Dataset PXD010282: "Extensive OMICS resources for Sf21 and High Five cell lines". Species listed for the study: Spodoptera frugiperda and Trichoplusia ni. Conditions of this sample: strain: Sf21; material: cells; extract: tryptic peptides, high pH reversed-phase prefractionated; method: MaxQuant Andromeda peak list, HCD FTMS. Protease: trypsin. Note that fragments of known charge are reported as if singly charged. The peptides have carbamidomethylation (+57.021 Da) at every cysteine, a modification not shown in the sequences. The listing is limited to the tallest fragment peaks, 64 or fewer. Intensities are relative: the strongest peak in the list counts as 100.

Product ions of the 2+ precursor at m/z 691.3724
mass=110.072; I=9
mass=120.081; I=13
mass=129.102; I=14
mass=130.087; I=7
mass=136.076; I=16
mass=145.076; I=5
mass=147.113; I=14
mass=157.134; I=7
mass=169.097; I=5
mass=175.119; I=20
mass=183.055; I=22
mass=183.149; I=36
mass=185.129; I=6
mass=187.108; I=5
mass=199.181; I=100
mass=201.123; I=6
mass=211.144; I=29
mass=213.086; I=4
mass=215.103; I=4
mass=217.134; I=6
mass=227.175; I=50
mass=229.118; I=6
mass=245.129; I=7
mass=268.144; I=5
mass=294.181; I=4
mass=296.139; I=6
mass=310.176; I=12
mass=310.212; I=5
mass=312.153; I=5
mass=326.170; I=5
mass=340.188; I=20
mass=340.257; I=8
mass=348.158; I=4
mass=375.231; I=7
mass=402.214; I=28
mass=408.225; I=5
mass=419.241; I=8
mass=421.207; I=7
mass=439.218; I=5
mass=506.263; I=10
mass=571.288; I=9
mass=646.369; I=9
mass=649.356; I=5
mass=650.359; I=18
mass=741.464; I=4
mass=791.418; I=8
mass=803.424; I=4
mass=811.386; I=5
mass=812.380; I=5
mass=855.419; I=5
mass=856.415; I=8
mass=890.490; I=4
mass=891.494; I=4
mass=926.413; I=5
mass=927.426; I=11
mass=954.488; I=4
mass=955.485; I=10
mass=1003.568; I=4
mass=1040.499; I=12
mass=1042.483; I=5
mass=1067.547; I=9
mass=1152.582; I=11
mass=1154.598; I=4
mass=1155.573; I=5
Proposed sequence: LILDENIYNFK [0.99]
Modified residues: none | Formula: C65H100N14O19 | Monoisotopic mass: 1380.7289 Da | Intensity explained: 36% | Backbone bonds with an ion: 6 of 10 | Measured neutral mass: 1380.730 Da
What each peak is:
mz,ion
147.11,y1+
294.18,y2+
408.23,y3+
571.29,y4+
1042.48,y8+
1155.57,y9+
227.18,b2+
340.26,b3+
129.10,y1-H2O+
130.09,y1-NH3+
199.18,a2+
120.08,imm F
136.08,imm Y